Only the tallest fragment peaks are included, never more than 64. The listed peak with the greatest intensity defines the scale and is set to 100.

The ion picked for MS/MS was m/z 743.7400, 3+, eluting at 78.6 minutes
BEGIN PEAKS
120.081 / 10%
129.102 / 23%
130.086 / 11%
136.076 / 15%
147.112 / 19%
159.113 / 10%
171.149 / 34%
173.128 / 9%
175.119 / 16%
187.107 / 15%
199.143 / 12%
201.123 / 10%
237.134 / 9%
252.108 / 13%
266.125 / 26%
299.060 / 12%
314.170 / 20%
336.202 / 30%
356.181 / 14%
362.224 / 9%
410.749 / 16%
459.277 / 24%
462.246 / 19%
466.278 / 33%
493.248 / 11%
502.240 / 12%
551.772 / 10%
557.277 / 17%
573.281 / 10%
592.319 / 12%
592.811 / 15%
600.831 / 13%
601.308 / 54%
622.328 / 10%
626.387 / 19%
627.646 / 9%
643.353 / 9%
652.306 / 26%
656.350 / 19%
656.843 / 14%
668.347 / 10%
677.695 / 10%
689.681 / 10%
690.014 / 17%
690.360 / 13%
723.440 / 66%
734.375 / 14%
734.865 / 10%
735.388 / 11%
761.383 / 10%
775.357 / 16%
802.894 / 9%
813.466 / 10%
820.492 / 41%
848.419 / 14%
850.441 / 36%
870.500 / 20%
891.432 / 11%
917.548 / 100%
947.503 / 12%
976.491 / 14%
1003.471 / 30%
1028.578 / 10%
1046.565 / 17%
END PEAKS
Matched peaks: 147.11 = y1 +K | 626.39 = y6 | 723.44 = y7 +P | 362.22 = y7^2 | 820.49 = y8 +P | 410.75 = y8^2 | 917.55 = y9 +P | 459.28 = y9^2 | 199.14 = b2 +VV | 336.20 = b3 +H | 622.33 = b6 +NTA | 850.44 = b8 +LD | 947.50 = b9 +P | 1046.57 = b10 +V | 592.32 = b11^2 +H | 656.35 = b12^2 +Q | 129.10 = y1-18 | 130.09 = y1-17 | 1028.58 = y10-17 | 976.49 = b19-17^2 | 171.15 = a2 | 237.13 = internal-VH | 252.11 = internal-HN | 266.13 = internal-HQ | 462.25 = internal-PVHQ
Best hit: VVHNTALDPVHQPPPPPATLK selected as M+1
Assignment confidence: 0.90
Modified residues: none; Chemical formula: C102H162N28O28; Theoretical neutral mass: 2227.2113 Da; Intensity explained: 51%; Backbone bonds with an ion: 12 of 20; Protein match: BRD4-interacting chromatin-remodeling complex-associated protein (BICRA, Q9NZM4); Order not shown by the fragments: N4-A6, L7-D8, P16-L20

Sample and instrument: The sample originates from Homo sapiens. Sample conditions: run type: fraction series; strain: HEK293; material: cells; dose: 250 µg peptide; fraction: 06. Peptides were produced with trypsin as the protease. Ions fragmented via HCD.